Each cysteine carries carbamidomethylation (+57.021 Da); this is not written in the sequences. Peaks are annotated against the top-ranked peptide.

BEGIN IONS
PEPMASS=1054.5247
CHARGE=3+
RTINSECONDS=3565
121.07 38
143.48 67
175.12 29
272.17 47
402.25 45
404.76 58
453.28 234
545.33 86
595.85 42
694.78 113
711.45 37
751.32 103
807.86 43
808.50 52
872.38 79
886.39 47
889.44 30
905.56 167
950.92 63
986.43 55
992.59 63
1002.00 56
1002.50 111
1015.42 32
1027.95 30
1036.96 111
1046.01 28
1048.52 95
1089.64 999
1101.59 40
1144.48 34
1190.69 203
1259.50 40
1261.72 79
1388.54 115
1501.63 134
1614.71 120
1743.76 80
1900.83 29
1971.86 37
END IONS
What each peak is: no assignments
Possible identities: no confident match
Observed mass: 3160.552 Da

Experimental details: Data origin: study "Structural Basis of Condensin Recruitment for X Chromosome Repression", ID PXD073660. This sample is of Caenorhabditis elegans origin. Sample conditions: treatment: BS3 cross-linking; dose: 0.5 mM BS3; extract: in-gel trypsin digest of cross-linked bands. Digestion: trypsin. Acquired on Orbitrap Ascend.